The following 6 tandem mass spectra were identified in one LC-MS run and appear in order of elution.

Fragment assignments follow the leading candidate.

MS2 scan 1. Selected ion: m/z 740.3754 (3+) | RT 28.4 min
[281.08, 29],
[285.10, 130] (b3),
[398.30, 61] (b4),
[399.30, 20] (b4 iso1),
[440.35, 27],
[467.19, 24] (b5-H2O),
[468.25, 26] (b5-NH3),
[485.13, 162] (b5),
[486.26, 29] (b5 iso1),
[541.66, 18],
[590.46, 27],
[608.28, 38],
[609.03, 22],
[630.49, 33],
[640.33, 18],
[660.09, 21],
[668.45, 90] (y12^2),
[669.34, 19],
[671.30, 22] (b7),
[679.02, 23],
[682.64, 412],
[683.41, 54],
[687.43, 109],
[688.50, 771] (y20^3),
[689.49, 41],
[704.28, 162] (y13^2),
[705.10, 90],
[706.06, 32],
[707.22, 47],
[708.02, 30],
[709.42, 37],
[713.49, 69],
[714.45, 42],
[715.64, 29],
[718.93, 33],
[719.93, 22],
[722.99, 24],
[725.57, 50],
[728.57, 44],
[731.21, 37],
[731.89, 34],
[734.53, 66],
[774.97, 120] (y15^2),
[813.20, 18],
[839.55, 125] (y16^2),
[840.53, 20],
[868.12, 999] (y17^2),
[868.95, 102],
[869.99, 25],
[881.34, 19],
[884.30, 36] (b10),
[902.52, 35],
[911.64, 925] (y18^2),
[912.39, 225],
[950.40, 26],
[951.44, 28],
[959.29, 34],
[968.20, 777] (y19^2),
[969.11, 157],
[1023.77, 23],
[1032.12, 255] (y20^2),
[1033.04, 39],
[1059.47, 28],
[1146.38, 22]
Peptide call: GVQISGEAAAGVVAERPEM[+15.9949]FGK [99%]
Matched intensity: 67%
Precursor neutral mass: 2218.104 Da
Residues the ladder does not order: G1-V2, G11-K22

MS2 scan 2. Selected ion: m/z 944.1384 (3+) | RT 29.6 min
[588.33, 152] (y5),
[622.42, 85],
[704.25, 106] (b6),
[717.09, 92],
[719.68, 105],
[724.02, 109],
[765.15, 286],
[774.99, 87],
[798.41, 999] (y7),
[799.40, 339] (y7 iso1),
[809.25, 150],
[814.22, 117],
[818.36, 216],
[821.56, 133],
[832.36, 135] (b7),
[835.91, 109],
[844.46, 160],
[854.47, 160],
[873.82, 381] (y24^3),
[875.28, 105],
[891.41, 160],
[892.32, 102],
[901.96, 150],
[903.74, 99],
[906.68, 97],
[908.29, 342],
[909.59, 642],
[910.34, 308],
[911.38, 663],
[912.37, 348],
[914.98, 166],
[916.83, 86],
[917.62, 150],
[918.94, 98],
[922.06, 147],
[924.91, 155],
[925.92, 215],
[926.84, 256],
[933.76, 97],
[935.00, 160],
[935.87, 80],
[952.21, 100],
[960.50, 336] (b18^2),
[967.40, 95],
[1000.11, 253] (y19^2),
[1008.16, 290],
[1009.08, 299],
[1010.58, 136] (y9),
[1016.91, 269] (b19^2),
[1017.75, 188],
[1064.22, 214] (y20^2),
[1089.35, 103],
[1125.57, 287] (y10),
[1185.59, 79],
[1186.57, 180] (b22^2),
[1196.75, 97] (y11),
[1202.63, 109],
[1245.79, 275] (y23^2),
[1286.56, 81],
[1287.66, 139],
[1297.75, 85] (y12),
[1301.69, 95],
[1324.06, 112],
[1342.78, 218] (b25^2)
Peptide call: IVQSM[+15.9949]EKPGDNC[+57.0215]TGTADVLPLEAQIK [99%]
Matched intensity: 35%
Precursor neutral mass: 2829.393 Da
Residues the ladder does not order: I1-V2, S4-E6, P8-G14, P20-L21, A23-I25

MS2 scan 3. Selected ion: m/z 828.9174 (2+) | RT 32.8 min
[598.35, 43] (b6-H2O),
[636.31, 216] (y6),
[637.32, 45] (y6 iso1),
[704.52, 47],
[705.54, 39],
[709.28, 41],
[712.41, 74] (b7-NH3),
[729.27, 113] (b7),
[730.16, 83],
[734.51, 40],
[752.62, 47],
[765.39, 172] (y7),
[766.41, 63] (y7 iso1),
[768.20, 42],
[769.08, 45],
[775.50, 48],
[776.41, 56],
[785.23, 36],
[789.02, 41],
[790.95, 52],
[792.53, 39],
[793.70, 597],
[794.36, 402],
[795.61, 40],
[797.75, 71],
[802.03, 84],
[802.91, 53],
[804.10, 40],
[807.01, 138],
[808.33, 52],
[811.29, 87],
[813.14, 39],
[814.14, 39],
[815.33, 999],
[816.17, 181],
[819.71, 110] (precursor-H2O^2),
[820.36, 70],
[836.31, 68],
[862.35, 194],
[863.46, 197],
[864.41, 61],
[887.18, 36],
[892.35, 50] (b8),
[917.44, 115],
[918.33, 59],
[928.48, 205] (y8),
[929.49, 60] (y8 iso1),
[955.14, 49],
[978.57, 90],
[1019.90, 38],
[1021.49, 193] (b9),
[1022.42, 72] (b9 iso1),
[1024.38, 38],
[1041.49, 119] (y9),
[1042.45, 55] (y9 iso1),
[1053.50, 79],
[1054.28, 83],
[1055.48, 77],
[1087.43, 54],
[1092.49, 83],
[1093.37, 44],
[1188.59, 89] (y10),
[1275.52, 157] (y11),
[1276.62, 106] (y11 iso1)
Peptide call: NPAVSFIYEPGSTFK [90%]
Matched intensity: 28%
Precursor neutral mass: 1655.820 Da
Residues the ladder does not order: N1-V4, P10-K15

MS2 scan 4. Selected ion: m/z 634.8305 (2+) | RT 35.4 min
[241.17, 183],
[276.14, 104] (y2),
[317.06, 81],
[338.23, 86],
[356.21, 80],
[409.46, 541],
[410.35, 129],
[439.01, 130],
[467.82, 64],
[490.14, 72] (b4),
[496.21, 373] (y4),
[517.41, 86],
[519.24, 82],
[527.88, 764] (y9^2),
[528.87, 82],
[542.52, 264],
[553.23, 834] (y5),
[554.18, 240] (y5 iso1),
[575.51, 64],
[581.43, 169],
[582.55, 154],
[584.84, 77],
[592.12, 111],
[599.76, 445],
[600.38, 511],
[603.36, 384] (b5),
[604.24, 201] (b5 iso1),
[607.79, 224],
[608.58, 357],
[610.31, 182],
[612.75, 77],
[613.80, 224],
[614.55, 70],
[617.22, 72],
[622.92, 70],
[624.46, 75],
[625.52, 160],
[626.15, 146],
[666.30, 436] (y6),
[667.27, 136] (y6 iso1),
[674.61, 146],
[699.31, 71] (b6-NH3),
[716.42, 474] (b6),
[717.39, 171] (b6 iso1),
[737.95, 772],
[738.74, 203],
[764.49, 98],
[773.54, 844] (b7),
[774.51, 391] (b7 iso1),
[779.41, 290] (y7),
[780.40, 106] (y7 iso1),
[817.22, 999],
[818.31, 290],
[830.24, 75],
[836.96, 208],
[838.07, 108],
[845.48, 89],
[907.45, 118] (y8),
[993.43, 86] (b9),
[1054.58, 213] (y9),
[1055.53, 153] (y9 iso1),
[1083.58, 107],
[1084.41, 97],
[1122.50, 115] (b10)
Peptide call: DVFQLIGGYEK [99%]
Matched intensity: 45%
Precursor neutral mass: 1267.646 Da
Residues the ladder does not order: D1-V2, G8-Y9

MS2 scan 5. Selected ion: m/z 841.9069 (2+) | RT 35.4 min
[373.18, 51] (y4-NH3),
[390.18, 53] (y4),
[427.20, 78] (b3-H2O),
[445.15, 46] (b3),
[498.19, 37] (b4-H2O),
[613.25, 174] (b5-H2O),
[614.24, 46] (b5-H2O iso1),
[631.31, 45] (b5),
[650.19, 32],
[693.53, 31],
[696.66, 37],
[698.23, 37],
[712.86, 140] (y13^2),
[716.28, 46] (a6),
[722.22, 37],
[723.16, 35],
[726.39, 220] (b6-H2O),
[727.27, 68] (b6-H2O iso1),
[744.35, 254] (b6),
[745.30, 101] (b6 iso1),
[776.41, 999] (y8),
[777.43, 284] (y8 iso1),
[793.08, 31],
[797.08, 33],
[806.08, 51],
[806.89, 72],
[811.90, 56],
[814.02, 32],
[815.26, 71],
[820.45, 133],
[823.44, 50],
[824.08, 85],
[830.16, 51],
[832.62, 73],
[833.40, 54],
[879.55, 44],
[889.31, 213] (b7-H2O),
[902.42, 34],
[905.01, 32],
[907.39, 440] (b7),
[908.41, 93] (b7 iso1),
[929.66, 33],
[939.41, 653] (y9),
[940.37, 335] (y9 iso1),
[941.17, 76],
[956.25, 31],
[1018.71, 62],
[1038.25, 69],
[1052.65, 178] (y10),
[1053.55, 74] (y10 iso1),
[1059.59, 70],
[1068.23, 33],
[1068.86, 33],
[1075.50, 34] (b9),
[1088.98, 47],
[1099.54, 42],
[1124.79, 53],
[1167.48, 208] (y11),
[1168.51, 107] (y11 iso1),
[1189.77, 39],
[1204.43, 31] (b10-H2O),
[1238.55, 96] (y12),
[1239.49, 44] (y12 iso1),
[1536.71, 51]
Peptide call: EEWADLYPAFAATAK [99%]
Matched intensity: 75%
Precursor neutral mass: 1681.799 Da
Residues the ladder does not order: P8-A9, F10-A11, A12-K15

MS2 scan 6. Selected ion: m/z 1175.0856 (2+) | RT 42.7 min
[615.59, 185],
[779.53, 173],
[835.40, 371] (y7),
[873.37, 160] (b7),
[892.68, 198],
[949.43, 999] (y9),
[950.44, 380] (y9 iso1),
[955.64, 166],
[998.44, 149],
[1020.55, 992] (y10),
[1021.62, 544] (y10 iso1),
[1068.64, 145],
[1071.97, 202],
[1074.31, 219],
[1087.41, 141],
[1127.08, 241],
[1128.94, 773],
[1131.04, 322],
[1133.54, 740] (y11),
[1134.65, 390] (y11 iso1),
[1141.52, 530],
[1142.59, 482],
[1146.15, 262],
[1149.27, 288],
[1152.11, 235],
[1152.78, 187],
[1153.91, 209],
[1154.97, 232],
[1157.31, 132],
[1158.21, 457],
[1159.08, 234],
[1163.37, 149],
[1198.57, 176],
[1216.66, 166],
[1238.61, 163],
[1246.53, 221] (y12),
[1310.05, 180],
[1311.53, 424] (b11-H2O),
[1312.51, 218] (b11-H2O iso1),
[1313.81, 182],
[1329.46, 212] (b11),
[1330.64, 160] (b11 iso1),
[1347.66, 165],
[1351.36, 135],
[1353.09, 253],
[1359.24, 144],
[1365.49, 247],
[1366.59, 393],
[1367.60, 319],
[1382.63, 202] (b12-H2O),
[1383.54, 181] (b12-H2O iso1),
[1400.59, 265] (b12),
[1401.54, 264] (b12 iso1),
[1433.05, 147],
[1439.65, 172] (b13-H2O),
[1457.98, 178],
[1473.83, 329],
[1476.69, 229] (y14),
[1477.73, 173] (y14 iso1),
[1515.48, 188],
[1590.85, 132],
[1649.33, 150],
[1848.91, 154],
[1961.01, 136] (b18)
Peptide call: TVEWDEIDDIIAGGGYLLDVR [90%]
Matched intensity: 42%
Precursor neutral mass: 2348.157 Da
Residues the ladder does not order: T1-I7, G15-L18, D19-R21

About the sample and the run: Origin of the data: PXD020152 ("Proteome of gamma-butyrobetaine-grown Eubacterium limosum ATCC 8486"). The sample was sourced from Eubacterium limosum. Proteins were proteolysed with trypsin. Spectrometer: Orbitrap Fusion. Fragment tolerance: 0.5 m/z.